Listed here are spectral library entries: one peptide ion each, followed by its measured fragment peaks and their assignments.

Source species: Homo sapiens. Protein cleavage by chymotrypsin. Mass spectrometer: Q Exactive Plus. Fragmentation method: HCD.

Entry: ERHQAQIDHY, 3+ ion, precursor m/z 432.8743
101.07	32	immonium Q
102.06	6	a1
110.07	100	immonium H
129.10	13	?
136.08	47	immonium Y
156.08	8	?
165.05	17	?
182.08	20	y1
183.08	4	?
189.11	8	?
198.11	8	?
203.10	5	b3-18^2
208.95	38	?
210.95	52	?
211.62	6	?
212.11	5	b3^2
212.95	6	?
220.62	17	?
225.10	8	internal DH-28
253.09	12	internal DH
262.14	19	?
267.13	10	b4-18^2
268.14	7	b2-18
269.13	7	b2-17
276.14	32	b4^2
286.15	20	b2
297.66	6	?
302.65	6	b5-18^2
311.66	10	b5^2
319.14	23	y2
320.14	5	?
320.17	5	?
320.92	11	?
322.92	10	?
361.69	6	?
366.18	6	internal IDH
366.68	6	b6-18^2
367.17	12	b6-17^2
375.69	15	b6^2
395.21	5	a3
405.20	12	b3-18
415.52	6	?
421.19	6	?
421.53	8	?
423.21	30	b3
426.87	7	parent-18^3
427.20	12	parent-17^3
427.53	12	parent-17^3 13C
428.70	4	y7-18^2
472.22	6	?
477.21	6	?
481.23	9	b8-17^2
489.74	15	b8^2
538.27	4	?
547.25	10	y4
551.27	9	b4
594.31	6	?
622.30	12	b5
657.30	6	y5-18
658.28	14	y5-17
746.34	7	y6
750.37	5	b6
961.43	5	?
978.47	13	b8
Certainty: secure

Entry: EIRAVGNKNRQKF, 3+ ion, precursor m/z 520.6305
110.07	5	?
120.08	45	immonium F
129.10	49	?
166.09	21	y1
167.06	8	?
197.13	5	?
215.14	8	a2
226.12	11	?
240.13	5	?
283.14	6	?
294.18	7	y2
299.06	17	?
301.06	7	?
399.24	4	b3
410.74	10	y6^2
416.04	5	?
416.91	4	?
422.59	8	?
428.92	4	?
434.75	5	b8^2
452.26	6	b4-18
453.92	8	?
454.26	10	?
459.60	15	?
459.93	42	?
465.60	77	?
470.27	5	b4
471.61	35	?
477.62	36	y12^3
496.27	7	y8^2
499.62	5	?
503.28	9	?
505.30	6	?
505.63	7	?
508.62	10	?
508.95	31	?
509.28	34	?
511.78	6	?
514.63	52	parent-18^3
514.96	100	parent-17^3
527.30	15	internal KNRQ
551.33	6	b5-18
569.34	8	b5
569.83	12	b10^2
578.35	7	y4
581.33	6	y10^2
608.35	7	b6-18
625.35	5	?
626.37	14	b6
633.37	6	?
633.85	17	b11^2
642.37	9	?
642.86	13	?
643.38	8	?
650.87	8	y11-17^2
675.36	5	y5-17
689.39	11	b12-17^2
692.38	29	y5
697.90	29	b12^2
706.91	33	?
722.39	4	b7-18
740.40	17	b7
820.47	4	?
868.49	5	?
Certainty: secure

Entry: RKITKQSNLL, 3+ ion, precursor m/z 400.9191
101.07	9	immonium Q
102.06	8	?
110.07	35	?
115.09	4	?
120.08	26	?
129.07	5	?
129.10	100	?
129.11	4	a1
130.05	9	?
132.10	42	y1
136.08	30	?
141.10	5	?
143.12	4	?
156.08	13	?
165.05	5	?
166.09	12	?
171.08	4	?
173.13	5	?
182.08	7	?
197.13	5	?
200.14	6	?
226.12	4	?
239.15	8	?
240.13	8	?
245.19	6	y2
308.18	6	?
330.53	5	?
336.21	6	?
336.54	8	?
342.21	39	?
347.89	34	?
357.22	4	?
369.24	5	b6-18^2
398.28	4	b3
404.25	4	?
410.24	4	?
421.77	5	b7^2
439.25	5	?
447.76	5	?
455.80	5	?
456.27	4	?
461.26	12	?
461.76	6	?
469.78	9	b8-18^2
470.28	18	b8-17^2
470.77	7	?
473.26	4	?
478.79	28	b8^2
481.24	4	?
484.27	6	?
492.79	4	?
495.76	4	?
499.33	4	b4
512.81	14	?
517.81	4	?
518.31	5	?
521.33	18	?
526.32	7	b9-18^2
526.81	11	b9-17^2
535.33	28	b9^2
535.82	14	?
536.32	4	?
536.80	15	?
544.34	4	?
Certainty: secure

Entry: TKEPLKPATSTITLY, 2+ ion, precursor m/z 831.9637
110.07	11	?
129.10	100	?
136.08	18	immonium Y
178.05	16	?
182.08	22	y1
187.14	32	internal TI-28
210.02	23	?
211.14	8	internal PL
212.14	11	b2-18
215.14	43	internal TI
230.15	48	b2
270.14	9	internal PAT
293.11	8	?
295.16	19	y2
339.24	27	internal PLK
341.18	8	b3-18
359.19	50	b3
414.27	8	?
437.25	7	?
453.34	14	?
527.36	9	?
553.29	8	?
568.82	10	b11-18^2
569.33	15	b5
577.82	10	b11^2
620.37	9	?
625.36	10	b12-18^2
633.37	17	?
634.37	18	b12^2
654.35	9	?
666.88	12	?
675.88	45	b13-18^2
684.89	25	b13^2
697.43	19	b6
727.44	11	?
732.43	19	b14-18^2
734.42	7	?
741.43	17	b14^2
759.37	7	?
787.36	8	?
803.39	14	?
821.44	10	?
822.96	12	parent-18^2
827.40	12	?
935.49	12	?
966.54	12	?
992.58	13	?
1006.53	25	?
1010.59	9	?
1011.49	20	?
1050.57	7	?
1051.57	9	?
1121.63	9	?
1135.57	28	?
1154.65	13	b11
1248.66	21	?
1267.72	25	b12
1304.74	12	y12
1350.76	9	b13-18
1368.78	13	b13
1369.76	7	?
1432.78	10	?
1433.78	15	y13
1533.83	10	?
Certainty: probable

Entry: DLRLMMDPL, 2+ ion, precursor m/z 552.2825
104.05	5	immonium M
110.07	5	?
116.07	2	?
120.08	15	?
129.10	7	?
132.10	11	y1
136.08	5	?
143.12	4	?
159.09	2	?
161.09	4	?
165.05	3	?
166.09	5	?
171.08	3	?
171.11	3	?
173.13	4	?
182.08	5	?
183.15	5	?
185.09	7	internal DP-28
185.16	8	?
187.14	3	?
188.07	12	?
189.09	4	?
199.18	3	?
201.12	11	a2
205.10	7	?
211.14	3	y2-18
213.07	2	?
213.09	5	internal DP
213.16	5	?
215.14	2	?
229.12	4	b2
229.15	100	y2
233.15	3	?
241.06	4	?
258.14	3	?
270.14	5	?
326.17	3	y3-18
344.18	7	y3
368.19	4	b3-17
385.22	6	b3
470.30	3	?
481.28	2	b4-17
498.30	4	b4
526.84	8	?
577.37	3	?
583.27	3	?
601.35	3	a5
629.34	13	b5
646.40	4	?
647.29	4	?
688.40	2	?
732.39	7	a6
760.38	31	b6
777.40	3	?
785.46	7	?
803.42	7	?
842.54	2	?
857.39	3	?
858.38	3	b7-17
870.55	3	?
875.41	89	b7
898.54	3	?
1052.68	4	?
1053.67	4	?
Certainty: secure